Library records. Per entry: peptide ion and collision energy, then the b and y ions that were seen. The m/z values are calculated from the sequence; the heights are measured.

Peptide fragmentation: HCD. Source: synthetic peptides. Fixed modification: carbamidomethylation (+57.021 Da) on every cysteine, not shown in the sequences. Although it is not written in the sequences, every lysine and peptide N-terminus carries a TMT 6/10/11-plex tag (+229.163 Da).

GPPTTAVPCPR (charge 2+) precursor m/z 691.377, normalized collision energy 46
- 175.119,40.3% <y_1>
- 272.172,53.7% <y_2>
- 287.192,100.0% <b_1>
- 384.244,28.4% <b_2>
- 432.202,7.5% <y_3>
- 451.232,3.0% <y_8++>
- 529.255,88.0% <y_4>
- 582.345,23.9% <b_4>
- 628.324,14.9% <y_5>
- 683.393,61.2% <b_5>
- 699.361,23.9% <y_6>
- 754.430,68.7% <b_6>
- 800.408,19.4% <y_7>
- 853.498,14.9% <b_7>
- 901.456,17.9% <y_8>
- 998.509,23.9% <y_9>
- 1095.562,11.9% <y_10>

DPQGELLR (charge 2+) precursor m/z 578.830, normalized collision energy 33
- 175.119,38.0% <y_1>
- 288.203,2.0% <y_2>
- 345.197,100.0% <b_1>
- 401.287,13.0% <y_3>
- 406.735,3.0% <y_7++>
- 442.250,1.0% <b_2>
- 570.308,10.0% <b_3>
- 587.351,2.0% <y_5>
- 627.330,3.0% <b_4>
- 756.373,14.0% <b_5>
- 812.462,44.0% <y_7>
- 869.457,10.0% <b_6>
- 982.541,5.0% <b_7>

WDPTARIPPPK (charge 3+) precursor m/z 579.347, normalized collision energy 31
- 285.694,2.0% <y_3++>
- 334.221,5.0% <y_4++>
- 376.276,4.0% <y_1>
- 416.250,3.0% <b_1>
- 473.328,6.0% <y_2>
- 478.761,17.0% <b_6++>
- 531.276,67.0% <b_2>
- 535.303,7.0% <b_7++>
- 570.381,9.0% <y_3>
- 583.830,1.0% <b_8++>
- 603.382,100.0% <y_9++>
- 660.896,3.0% <y_10++>
- 667.434,21.0% <y_4>
- 729.377,2.0% <b_4>
- 780.518,3.0% <y_5>
- 800.414,1.0% <b_5>

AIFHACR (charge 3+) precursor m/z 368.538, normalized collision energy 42
- 175.119,60.0% <y_1>
- 272.126,5.0% <y_4++>
- 301.207,100.0% <b_1>
- 335.150,11.0% <y_2>
- 406.187,36.0% <y_3>
- 414.291,41.0% <b_2>
- 543.246,10.0% <y_4>
- 561.360,8.0% <b_3>
- 690.314,2.0% <y_5>

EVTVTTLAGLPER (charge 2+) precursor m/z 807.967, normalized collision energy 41
- 175.119,71.0% <y_1>
- 304.162,6.0% <y_2>
- 359.213,100.0% <b_1>
- 401.214,26.0% <y_3>
- 458.281,40.0% <b_2>
- 514.298,6.0% <y_4>
- 559.329,45.0% <b_3>
- 571.320,10.0% <y_5>
- 642.357,10.0% <y_6>
- 658.397,24.0% <b_4>
- 755.441,9.0% <y_7>
- 759.445,20.0% <b_5>
- 856.489,6.0% <y_8>
- 860.493,17.0% <b_6>
- 957.536,12.0% <y_9>
- 973.577,4.0% <b_7>
- 1044.614,5.0% <b_8>
- 1056.605,5.0% <y_10>
- 1101.635,5.0% <b_9>
- 1157.652,7.0% <y_11>
- 1256.721,11.0% <y_12>

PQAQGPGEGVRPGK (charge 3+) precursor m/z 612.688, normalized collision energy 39
- 265.679,17.5% <y_3++>
- 343.729,5.0% <y_4++>
- 376.276,28.8% <y_1>
- 421.774,78.8% <y_6++>
- 433.297,16.2% <y_2>
- 455.282,26.2% <b_2>
- 526.319,21.3% <b_3>
- 530.350,100.0% <y_3>
- 563.333,8.8% <y_9++>
- 591.843,27.5% <y_10++>
- 653.857,21.3% <b_11++>
- 654.377,48.8% <b_4>
- 655.873,65.0% <y_11++>
- 686.451,5.0% <y_4>
- 691.391,25.0% <y_12++>
- 711.399,38.7% <b_5>
- 755.420,12.5% <y_13++>
- 865.473,10.0% <b_7>
- 994.516,20.0% <b_8>
- 1051.537,8.8% <b_9>
- 1125.658,6.2% <y_9>
- 1150.605,5.0% <b_10>
- 1182.679,16.2% <y_10>
- 1310.738,3.8% <y_11>
- 1381.775,5.0% <y_12>